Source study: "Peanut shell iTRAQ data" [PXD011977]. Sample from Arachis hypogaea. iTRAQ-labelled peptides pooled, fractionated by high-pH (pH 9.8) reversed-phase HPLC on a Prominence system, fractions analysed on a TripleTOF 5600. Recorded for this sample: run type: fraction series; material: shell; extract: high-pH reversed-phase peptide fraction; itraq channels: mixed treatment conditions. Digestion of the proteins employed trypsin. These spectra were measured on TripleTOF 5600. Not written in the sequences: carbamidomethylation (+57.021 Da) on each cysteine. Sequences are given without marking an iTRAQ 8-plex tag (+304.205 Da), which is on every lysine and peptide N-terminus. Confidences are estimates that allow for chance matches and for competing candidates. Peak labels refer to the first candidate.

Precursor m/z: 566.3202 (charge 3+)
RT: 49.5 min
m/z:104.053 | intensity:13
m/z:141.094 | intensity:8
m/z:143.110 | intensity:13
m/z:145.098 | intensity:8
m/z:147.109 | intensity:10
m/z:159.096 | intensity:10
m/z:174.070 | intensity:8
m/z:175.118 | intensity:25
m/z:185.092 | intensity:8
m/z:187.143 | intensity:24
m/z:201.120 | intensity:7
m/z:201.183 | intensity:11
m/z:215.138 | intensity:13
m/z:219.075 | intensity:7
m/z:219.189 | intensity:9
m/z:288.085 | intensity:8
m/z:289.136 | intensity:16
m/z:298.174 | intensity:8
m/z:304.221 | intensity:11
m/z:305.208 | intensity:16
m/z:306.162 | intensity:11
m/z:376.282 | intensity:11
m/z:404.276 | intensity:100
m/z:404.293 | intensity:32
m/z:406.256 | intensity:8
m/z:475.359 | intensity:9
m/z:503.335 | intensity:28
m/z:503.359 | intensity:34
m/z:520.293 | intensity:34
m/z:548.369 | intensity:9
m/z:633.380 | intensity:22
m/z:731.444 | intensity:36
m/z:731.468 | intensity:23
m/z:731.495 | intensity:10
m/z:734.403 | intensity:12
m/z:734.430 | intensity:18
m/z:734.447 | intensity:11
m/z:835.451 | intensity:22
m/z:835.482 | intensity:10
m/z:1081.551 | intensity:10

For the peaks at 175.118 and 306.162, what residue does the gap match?
Observed difference: 131.044. Matching residue: methionine (M). Residue mass: 131.040.

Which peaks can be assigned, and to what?
y1 +R	175.118
y2 +M	306.162
y4 +TI	520.293
y5 +L	633.380
y6 +T	734.430
y7 +T	835.482
y9 +DM	1081.551
b1 +V	404.276
b2 +V	503.359
b4 +LD	731.468
y2-NH3	289.136
a1	376.282
a2	475.359
M immonium	104.053

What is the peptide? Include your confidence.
{"VVLDMTTLTIMR": 0.99}

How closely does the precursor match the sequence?
The deviation from the calculated m/z of 566.3263 is -10.7 ppm.

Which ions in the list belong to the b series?
b1, b2 and b4.

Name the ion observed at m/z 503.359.
The ion observed at m/z 503.359 is b2. It represents the first 2 residues (VV), charge 1+.